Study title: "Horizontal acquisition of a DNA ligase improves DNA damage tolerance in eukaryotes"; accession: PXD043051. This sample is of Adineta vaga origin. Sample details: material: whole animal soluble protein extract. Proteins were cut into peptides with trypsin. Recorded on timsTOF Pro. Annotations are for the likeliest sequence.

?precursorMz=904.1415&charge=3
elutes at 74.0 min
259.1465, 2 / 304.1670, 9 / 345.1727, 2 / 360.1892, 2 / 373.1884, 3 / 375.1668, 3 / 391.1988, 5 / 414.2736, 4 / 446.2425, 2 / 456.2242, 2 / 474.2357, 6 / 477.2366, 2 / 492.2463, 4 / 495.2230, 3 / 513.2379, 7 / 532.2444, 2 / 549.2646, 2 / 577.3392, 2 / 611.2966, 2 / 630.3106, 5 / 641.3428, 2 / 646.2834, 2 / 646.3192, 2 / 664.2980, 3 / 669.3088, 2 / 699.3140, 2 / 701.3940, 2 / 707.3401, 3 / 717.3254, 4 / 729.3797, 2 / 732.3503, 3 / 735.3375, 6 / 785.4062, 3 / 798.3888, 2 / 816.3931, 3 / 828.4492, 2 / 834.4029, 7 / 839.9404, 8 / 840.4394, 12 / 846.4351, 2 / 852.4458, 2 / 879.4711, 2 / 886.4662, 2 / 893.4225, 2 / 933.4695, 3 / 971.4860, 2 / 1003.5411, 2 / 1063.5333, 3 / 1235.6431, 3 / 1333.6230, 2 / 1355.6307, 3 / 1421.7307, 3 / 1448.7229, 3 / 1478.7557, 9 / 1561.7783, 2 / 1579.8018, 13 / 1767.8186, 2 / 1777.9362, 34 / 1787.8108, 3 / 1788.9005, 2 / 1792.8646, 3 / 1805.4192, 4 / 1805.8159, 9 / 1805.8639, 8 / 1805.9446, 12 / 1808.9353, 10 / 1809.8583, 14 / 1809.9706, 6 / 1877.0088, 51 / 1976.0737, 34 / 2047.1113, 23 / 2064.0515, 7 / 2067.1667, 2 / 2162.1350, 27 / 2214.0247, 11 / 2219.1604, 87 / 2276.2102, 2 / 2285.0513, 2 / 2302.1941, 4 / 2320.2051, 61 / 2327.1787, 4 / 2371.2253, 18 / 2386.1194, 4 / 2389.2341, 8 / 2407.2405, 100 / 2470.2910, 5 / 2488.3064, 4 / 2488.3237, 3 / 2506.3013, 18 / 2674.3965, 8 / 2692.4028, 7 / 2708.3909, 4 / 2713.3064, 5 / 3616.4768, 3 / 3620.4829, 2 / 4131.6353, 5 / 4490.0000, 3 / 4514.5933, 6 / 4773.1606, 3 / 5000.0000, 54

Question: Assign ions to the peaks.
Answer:
y11	1235.6431
y12	1421.7307
y13	1478.7557
y14	1579.8018
y15(2+)	839.9404
y16	1777.9362
y17	1877.0088
y18	1976.0737
y19	2047.1113
y20	2162.1350
y21	2219.1604
y22	2320.2051
y23	2407.2405
y24	2506.3013
b3	304.1670
b4	391.1988
b5	492.2463
b6	549.2646
b7	664.2980
b8	735.3375
b9	834.4029
b10	933.4695
y14-H2O	1561.7783
y22-H2O	2302.1941
y23-H2O	2389.2341
y24-H2O	2488.3064
b4-H2O	373.1884
b5-H2O	474.2357
b7-H2O	646.2834
b8-H2O	717.3254
b9-H2O	816.3931
a8	707.3401
int PGYG	375.1668
y15(2+) M+1	840.4394

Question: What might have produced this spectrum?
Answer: {"GFVSTGDAVVVVTGWRPGYGTTNTLR": "almost certain"}